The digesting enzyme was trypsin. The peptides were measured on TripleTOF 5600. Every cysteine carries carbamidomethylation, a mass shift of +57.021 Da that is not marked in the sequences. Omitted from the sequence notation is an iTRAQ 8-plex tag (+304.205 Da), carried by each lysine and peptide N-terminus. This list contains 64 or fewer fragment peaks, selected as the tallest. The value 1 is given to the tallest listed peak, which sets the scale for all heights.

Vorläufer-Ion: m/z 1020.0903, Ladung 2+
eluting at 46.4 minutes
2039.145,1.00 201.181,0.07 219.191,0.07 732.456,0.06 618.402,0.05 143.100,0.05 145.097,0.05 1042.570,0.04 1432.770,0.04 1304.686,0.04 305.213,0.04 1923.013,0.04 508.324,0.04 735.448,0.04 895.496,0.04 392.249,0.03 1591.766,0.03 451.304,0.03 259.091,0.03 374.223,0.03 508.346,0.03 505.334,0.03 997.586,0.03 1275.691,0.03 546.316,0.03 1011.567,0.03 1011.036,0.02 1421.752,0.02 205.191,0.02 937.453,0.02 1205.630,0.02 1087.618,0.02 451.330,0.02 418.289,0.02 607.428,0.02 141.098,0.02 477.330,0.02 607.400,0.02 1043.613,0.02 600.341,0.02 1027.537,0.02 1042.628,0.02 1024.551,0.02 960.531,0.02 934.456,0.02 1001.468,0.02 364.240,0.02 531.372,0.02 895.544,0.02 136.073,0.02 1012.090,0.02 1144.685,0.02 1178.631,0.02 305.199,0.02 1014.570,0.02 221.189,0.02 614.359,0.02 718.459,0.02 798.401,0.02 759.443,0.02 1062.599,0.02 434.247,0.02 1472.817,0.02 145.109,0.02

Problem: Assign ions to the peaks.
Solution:
  508.35 y2 +GK
  607.40 y3 +V
  735.45 y4 +Q
  997.59 y6 +YV
  1144.69 y7 +F
  1421.75 y9 +NY
  392.25 b1 +S
  505.33 b2 +L
  618.40 b3 +L
  732.46 b4 +N
  895.50 b5 +Y
  1042.57 b6 +F
  1205.63 b7 +Y
  1304.69 b8 +V
  1432.77 b9 +Q
  1024.55 b6-18
  364.24 a1
  477.33 a2
  1011.57 precursor-17^2
  136.07 immonium Y

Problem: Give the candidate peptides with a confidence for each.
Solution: SLLNYFYVQVGK
Confidence: high
Alternative assignments: none

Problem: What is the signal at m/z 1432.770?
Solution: The ion observed at m/z 1432.770 is b9. It represents the first 9 residues (SLLNYFYVQ), charge 1+.

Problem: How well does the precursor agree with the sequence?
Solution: Theoretical m/z 1020.0929; mass error -2.6 ppm.